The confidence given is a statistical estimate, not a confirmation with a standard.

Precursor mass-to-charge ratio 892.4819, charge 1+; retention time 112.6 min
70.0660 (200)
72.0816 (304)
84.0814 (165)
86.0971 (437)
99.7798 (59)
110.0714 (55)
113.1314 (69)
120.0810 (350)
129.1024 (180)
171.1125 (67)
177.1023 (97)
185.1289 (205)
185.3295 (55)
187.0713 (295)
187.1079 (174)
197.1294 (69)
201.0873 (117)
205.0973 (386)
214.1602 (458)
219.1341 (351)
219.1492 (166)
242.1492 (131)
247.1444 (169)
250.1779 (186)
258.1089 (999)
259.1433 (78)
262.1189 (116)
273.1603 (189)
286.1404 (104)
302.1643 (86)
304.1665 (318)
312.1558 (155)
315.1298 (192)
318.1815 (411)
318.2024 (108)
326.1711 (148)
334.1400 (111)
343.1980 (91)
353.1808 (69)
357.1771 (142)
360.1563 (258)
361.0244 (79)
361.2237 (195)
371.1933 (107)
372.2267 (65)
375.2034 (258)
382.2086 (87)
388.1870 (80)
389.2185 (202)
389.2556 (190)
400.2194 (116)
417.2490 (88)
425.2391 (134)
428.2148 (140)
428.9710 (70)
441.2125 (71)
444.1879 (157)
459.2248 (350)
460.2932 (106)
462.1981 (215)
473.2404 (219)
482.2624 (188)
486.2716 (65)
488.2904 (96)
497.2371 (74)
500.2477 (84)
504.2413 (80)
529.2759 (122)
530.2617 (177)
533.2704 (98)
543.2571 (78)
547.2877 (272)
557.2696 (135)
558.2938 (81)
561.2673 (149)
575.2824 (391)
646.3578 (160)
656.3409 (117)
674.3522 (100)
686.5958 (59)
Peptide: GEALGFVSL
Posterior probability: 99%
Elemental formula: C41H65N9O13; Mass error: +5.0 ppm; Bonds covered: 6 of 8; From protein: Ribonucleases P/MRP protein subunit POP1 (POP1, Q99575); Residues: 979-987; Organism: Homo sapiens; Order not fixed by the main ion series: G1-E2, S8-L9
Peaks accounted for: 219.13 = y2; 318.20 = y3; 187.07 = b2; 258.11 = b3; 371.19 = b4; 428.21 = b5; 575.28 = b6; 674.35 = b7; 353.18 = b4-H2O; 557.27 = b6-H2O; 656.34 = b7-H2O; 343.20 = a4; 400.22 = a5; 547.29 = a6; 646.36 = a7; 242.15 = internal-ALG; 304.17 = internal-GFV; 318.18 = internal-LGF; 389.22 = internal-ALGF; 417.25 = internal-LGFV; 72.08 = imm V; 86.10 = imm L/I; 120.08 = imm F

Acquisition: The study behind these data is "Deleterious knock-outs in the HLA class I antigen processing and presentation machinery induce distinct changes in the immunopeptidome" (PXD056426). The sample was sourced from Homo sapiens. Experimental condition: strain: HAP1; material: cultured cells; extract: HLA class I immunopeptides (W6/32 immunoprecipitation). Enzyme field: none; sample not digested. Precursors were fragmented using HCD; instrument: Q Exactive HF.